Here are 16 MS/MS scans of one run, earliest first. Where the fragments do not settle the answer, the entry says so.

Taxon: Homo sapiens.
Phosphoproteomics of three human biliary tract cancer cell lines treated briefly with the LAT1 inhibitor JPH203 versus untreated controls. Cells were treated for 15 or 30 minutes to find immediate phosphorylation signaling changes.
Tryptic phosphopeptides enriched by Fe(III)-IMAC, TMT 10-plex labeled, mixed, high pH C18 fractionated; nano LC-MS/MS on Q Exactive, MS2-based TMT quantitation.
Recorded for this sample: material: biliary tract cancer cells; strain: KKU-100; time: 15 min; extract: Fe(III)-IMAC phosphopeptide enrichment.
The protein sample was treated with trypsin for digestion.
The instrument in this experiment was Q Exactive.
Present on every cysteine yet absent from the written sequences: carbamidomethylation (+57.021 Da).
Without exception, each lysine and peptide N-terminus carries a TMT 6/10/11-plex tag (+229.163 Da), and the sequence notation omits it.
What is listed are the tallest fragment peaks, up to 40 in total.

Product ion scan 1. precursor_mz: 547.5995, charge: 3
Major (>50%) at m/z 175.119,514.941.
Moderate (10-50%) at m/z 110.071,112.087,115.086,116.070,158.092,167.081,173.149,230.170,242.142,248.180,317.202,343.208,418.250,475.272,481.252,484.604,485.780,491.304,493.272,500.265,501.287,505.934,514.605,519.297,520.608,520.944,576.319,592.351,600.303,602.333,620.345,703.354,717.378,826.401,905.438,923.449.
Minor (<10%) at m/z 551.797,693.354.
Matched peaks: y1 (175.119), y3 (343.208), b1 (317.202), b2 (418.250), b3 (519.297), b4 (620.345), b7^2+ (485.780), y1-NH3 (158.092), b3-H2O (501.287), b4-H2O (602.333), b9-H3PO4^2+ (600.303), a3 (491.304), a4 (592.351), precursor-H3PO4^3+ (514.605), Imm-R-NH3 (112.087), cleaved tag (230.170), precursor-H3PO4^3+ isotope (514.941)
First choice: STTTPPRCS(ph)PAR via the M+1 peak - probable

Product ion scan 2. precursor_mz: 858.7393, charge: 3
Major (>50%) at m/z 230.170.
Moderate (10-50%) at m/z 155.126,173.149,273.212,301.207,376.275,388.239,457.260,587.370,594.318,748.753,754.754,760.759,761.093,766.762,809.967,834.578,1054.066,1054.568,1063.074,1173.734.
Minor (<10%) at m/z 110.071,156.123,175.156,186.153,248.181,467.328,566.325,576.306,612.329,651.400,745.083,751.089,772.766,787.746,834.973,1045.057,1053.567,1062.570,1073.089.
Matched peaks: y1 (376.275), y3 (834.578), y4^2+ (467.328), b1 (301.207), b2 (388.239), b4 (612.329), y8-H3PO4 (1173.734), y8-H3PO4^2+ (587.370), y9-H3PO4^2+ (651.400), b3-H2O (457.260), b4-H2O (594.318), a1 (273.212), Imm-H (110.071), cleaved tag (230.170)
First choice: ASSHS(ph)S(ph)QTQGGGS(ph)VTKK - uncertain; ASSHS(ph)SQT(ph)QGGGS(ph)VTKK - outside chance; ASSHSS(ph)QT(ph)QGGGS(ph)VTKK - outside chance
Localization is not certain.

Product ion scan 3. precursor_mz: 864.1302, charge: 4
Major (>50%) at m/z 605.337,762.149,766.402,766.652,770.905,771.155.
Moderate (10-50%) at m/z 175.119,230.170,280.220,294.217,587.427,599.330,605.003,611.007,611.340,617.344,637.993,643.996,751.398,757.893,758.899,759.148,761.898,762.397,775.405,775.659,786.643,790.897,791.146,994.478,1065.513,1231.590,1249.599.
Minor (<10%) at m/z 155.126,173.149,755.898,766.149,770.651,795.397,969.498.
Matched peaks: y1 (175.119), y7 (751.398), y10 (994.478), y11 (1065.513), y13 (1249.599), b1 (587.427), b1^2+ (294.217), y13-H2O (1231.590), cleaved tag (230.170)
First choice: KPS(ph)GGSS(ph)RGNS(ph)RPGT(ph)PSAEGGSTSSTLR - outside chance; KPS(ph)GGS(ph)SRGNS(ph)RPGT(ph)PSAEGGSTSSTLR - outside chance; KPS(ph)GGS(ph)S(ph)RGNSRPGT(ph)PSAEGGSTSSTLR - outside chance; KPSGGS(ph)S(ph)RGNS(ph)RPGT(ph)PSAEGGSTSSTLR - outside chance
Localization is not certain.

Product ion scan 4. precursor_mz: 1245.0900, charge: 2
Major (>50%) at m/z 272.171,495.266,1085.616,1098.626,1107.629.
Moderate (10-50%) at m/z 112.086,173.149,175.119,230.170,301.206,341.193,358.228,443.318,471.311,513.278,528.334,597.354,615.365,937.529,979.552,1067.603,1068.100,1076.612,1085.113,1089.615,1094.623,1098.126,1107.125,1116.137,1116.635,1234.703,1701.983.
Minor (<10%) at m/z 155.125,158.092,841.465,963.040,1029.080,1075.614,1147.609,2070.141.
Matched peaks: y1 (175.119), y2 (272.171), b1 (301.206), b2 (358.228), b3 (471.311), b4 (528.334), b5 (615.365), b7 (841.465), y1-NH3 (158.092), y3-H3PO4 (341.193), y5-H3PO4 (495.266), b5-H2O (597.354), b8-H2O (979.552), a3 (443.318), Imm-R-NH3 (112.086), cleaved tag (230.170)
First choice: AGLGSPERPPKT(ph)S(ph)PGS(ph)PR - favoured; AGLGS(ph)PERPPKTS(ph)PGS(ph)PR - outside chance
Localization is not certain.

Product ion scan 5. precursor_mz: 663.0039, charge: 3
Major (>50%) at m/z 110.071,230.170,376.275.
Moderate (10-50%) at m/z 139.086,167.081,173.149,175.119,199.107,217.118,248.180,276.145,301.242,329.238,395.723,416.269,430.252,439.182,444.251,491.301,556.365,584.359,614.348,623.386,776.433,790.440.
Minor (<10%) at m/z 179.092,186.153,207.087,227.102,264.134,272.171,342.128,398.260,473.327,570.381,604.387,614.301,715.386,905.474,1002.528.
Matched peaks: y1 (376.275), y2 (491.301), y3 (604.387), y5 (776.433), y6 (905.474), y7 (1002.528), b1 (329.238), b2 (416.269), b4 (584.359), b2-H2O (398.260), b6-H3PO4 (790.440), b6-H3PO4^2+ (395.723), b7-H3PO4^2+ (444.251), a1 (301.242), a4 (556.365), internal PE-CO (199.107), internal PE (227.102), internal PEN(deam) (342.128), internal PPEN(deam) (439.182), Imm-H (110.071), cleaved tag (230.170)
First choice: VSPAHS(ph)PPEN(deam)GLDK - probable

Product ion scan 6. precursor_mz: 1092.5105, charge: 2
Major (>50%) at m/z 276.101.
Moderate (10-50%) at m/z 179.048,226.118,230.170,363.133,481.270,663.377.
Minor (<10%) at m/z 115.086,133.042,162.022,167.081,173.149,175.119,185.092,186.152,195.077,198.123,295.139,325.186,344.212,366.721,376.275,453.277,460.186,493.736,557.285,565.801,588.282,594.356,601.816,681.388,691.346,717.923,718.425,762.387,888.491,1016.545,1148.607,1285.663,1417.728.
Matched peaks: y1 (179.048), y2 (276.101), y3 (363.133), y4 (460.186), b1 (344.212), b2 (481.270), b3 (594.356), b4 (681.388), b9 (1148.607), b4-H2O (663.377), b6-H2O (888.491), b7-H2O (1016.545), b9-H2O^2+ (565.801), a2 (453.277), internal SP-H2O (167.081), internal SP (185.092), internal PQ-CO (198.123), internal PQ (226.118), internal PQV (325.186), Imm-C(cam) (133.042), cleaved tag (230.170)
First choice: NHLSPQQGGAT(ph)PQVPSPC - uncertain; NHLS(ph)PQQGGATPQVPSPC - uncertain
Localization is not certain.

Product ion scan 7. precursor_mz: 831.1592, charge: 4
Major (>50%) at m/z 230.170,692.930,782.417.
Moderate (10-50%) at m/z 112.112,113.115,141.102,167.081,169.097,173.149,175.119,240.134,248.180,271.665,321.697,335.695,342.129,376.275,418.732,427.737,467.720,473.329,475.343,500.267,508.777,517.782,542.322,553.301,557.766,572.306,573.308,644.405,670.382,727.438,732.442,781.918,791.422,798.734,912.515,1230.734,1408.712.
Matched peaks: y1 (376.275), y2 (475.343), y4 (732.442), y7^2+ (644.405), y8^2+ (692.930), y9-H3PO4^2+ (727.438), y13-H3PO4^2+ (912.515), b3-H3PO4 (542.322), b3-H3PO4^2+ (271.665), b4-H3PO4 (670.382), b4-H3PO4^2+ (335.695), b6-H3PO4^2+ (467.720), internal PA-CO (141.102), internal PA (169.097), cleaved tag (230.170)
First choice: RSS(ph)QPS(ph)PTAVPASDS(ph)PPTKQEVK - uncertain; RS(ph)SQPS(ph)PTAVPASDS(ph)PPTKQEVK - outside chance; RSS(ph)QPSPT(ph)AVPASDS(ph)PPTKQEVK - outside chance
Localization is not certain.

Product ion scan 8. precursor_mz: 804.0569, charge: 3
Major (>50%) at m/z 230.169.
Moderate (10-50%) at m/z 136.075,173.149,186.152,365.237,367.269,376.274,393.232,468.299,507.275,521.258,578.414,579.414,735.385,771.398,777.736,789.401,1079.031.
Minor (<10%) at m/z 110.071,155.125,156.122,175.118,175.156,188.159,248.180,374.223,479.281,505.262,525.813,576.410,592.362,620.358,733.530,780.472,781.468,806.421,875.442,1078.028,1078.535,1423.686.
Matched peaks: y1 (376.274), y2 (733.530), y2^2+ (367.269), b1 (393.232), b2 (507.275), b3 (620.358), b4 (735.385), b5 (806.421), b5-NH3 (789.401), b6-H2O (875.442), a1 (365.237), a2 (479.281), a3 (592.362), precursor-H3PO4^3+ (771.398), Imm-Y (136.075), cleaved tag (230.169)
First choice: YNLDASEEEDS(ph)N(deam)KK - favoured

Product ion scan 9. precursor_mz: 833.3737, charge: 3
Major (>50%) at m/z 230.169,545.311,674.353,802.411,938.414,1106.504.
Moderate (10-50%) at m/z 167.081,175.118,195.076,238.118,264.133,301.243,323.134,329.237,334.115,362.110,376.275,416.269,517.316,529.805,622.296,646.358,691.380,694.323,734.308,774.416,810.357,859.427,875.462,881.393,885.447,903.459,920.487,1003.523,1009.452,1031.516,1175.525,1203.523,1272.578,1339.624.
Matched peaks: y1 (175.118), y6 (622.296), y8 (810.357), y9 (881.393), y10 (938.414), y11 (1009.452), y12 (1106.504), y15^2+ (734.308), b1 (329.237), b2 (416.269), b3 (545.311), b4 (674.353), b5 (802.411), b6 (903.459), b7 (1031.516), y13-H3PO4 (1175.525), y14-H3PO4 (1272.578), b6-H2O (885.447), a1 (301.243), a3 (517.316), a4 (646.358), a5 (774.416), a6 (875.462), a7 (1003.523), internal PPS(ph) (362.110), cleaved tag (230.169)
First choice: VSEEQTQPPS(ph)PAGAGMSTAMGR - secure

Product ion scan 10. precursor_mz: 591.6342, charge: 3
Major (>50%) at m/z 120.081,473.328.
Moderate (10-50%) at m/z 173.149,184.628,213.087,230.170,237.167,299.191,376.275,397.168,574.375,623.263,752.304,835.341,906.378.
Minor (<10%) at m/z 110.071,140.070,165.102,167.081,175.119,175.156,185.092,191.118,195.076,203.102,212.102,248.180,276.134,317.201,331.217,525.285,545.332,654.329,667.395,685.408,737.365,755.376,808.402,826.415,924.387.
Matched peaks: y1 (376.275), y2 (473.328), y2^2+ (237.167), y3 (574.375), b1 (397.168), b3 (623.263), b4 (752.304), b6 (924.387), y4-NH3 (685.408), b3-H3PO4 (525.285), b4-H3PO4 (654.329), b5-H3PO4 (755.376), b5-H2O (835.341), b6-H3PO4 (826.415), b6-H2O (906.378), internal FQ (276.134), Imm-F (120.081), cleaved tag (230.170)
First choice: S(ph)PEETAFQTPK - secure

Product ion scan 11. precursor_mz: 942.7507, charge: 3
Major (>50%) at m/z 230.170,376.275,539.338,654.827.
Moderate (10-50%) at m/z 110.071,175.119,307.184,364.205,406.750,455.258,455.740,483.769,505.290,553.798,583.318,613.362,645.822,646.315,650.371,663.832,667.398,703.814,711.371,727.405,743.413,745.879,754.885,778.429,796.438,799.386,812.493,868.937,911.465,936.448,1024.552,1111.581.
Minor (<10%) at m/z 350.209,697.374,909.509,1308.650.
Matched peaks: y1 (376.275), y2 (539.338), y3 (667.398), y4 (796.438), y5 (911.465), y6 (1024.552), y7 (1111.581), y3-NH3 (650.371), y4-H2O (778.429), b4-H3PO4 (613.362), b4-H3PO4^2+ (307.184), b5-H3PO4 (727.405), b5-H3PO4^2+ (364.205), cleaved tag (230.170)
First choice: RTGS(ph)NIS(ph)GASS(ph)DISLDEQYK - outside chance; RTGS(ph)NISGAS(ph)S(ph)DISLDEQYK - outside chance; RTGS(ph)NIS(ph)GAS(ph)SDISLDEQYK - outside chance; RT(ph)GSNIS(ph)GASS(ph)DISLDEQYK - outside chance
Localization is not certain.

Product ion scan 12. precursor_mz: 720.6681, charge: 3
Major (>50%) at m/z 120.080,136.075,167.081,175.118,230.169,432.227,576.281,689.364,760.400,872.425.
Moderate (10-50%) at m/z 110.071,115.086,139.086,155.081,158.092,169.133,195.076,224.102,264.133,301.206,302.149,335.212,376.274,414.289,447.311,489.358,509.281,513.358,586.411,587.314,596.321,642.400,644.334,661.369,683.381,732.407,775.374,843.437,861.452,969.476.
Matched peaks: y1 (175.118), y5 (587.314), y6 (644.334), y7 (775.374), y8 (872.425), y9 (969.476), b2 (432.227), y1-NH3 (158.092), b7-H3PO4 (843.437), Imm-Y (136.075), cleaved tag (230.169)
First choice: SN(deam)S(ph)GLATYSPPMGPVSER - probable

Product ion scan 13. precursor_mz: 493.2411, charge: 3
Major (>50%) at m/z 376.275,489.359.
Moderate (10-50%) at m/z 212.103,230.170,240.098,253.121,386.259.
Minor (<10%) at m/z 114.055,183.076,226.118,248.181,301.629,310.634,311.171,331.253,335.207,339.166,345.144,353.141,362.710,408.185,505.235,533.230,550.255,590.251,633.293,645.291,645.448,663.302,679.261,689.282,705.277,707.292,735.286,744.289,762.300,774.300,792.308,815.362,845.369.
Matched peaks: -
First choice: unknown

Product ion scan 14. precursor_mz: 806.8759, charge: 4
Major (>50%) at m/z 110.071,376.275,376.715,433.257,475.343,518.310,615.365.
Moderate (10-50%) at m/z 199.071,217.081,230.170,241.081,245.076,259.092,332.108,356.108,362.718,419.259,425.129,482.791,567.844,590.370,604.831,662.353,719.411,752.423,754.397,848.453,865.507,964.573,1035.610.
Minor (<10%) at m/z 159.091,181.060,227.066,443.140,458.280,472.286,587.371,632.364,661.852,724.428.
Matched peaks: y1 (376.275), y2 (475.343), y3 (590.370), y4 (719.411), y5 (848.453), b4 (615.365), b5 (752.423), b5^2+ (376.715), b6 (865.507), b6^2+ (433.257), b7 (964.573), b7^2+ (482.791), b8 (1035.610), b8^2+ (518.310), b9^2+ (567.844), b10^2+ (632.364), b12^2+ (754.397), a4 (587.371), a5 (724.428), internal ED-CO (217.081), internal ED-H2O (227.066), internal EE-H2O (241.081), internal ED (245.076), internal EE (259.092), Imm-H (110.071), cleaved tag (230.170)
First choice: ISGQHLVAVEEDAES(ph)EDEEEEDVK - secure

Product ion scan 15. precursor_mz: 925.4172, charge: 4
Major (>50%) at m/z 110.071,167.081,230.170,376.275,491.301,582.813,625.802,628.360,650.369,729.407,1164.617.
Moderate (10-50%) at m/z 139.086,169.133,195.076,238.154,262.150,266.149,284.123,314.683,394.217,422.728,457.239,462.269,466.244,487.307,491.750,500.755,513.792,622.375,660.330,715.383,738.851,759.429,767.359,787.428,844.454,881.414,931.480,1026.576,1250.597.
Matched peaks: y1 (376.275), y2 (491.301), y3 (628.360), y3^2+ (314.683), y4 (729.407), y7 (1026.576), y7^2+ (513.792), b3 (487.307), b4 (650.369), b5 (787.428), b5^2+ (394.217), b6 (844.454), b6^2+ (422.728), b7 (931.480), b7^2+ (466.244), b7-H2O^2+ (457.239), b8-H2O^2+ (500.755), b10-H3PO4 (1250.597), b10-H3PO4^2+ (625.802), b12-H3PO4^2+ (738.851), b13-H3PO4^2+ (767.359), b15-H3PO4^2+ (881.414), a4 (622.375), a5 (759.429), internal PEG (284.123), Imm-H (110.071), cleaved tag (230.170)
First choice: SLGYHGSSYS(ph)PEGVEPVS(ph)PVSS(ph)PSLTHDK - favoured; SLGYHGSSYS(ph)PEGVEPVS(ph)PVS(ph)SPSLTHDK - outside chance
Localization is not certain.

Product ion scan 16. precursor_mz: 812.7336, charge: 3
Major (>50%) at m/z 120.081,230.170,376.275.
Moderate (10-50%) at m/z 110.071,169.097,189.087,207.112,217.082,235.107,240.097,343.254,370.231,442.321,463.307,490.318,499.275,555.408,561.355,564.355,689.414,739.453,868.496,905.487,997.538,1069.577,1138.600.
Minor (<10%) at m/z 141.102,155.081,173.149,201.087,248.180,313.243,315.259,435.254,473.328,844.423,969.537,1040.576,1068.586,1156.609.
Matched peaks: y1 (376.275), y2 (490.318), y3 (561.355), y4 (689.414), y6 (905.487), b1 (343.254), b2 (442.321), b3 (555.408), b5-H3PO4 (739.453), b6-H3PO4 (868.496), b7-H3PO4 (997.538), a1 (315.259), internal ES-CO (189.087), internal EA (201.087), internal SF-CO (207.112), internal ES (217.082), internal SF (235.107), Imm-F (120.081), cleaved tag (230.170)
First choice: LVLS(ph)DEEASFESEQANK via the M+2 peak - secure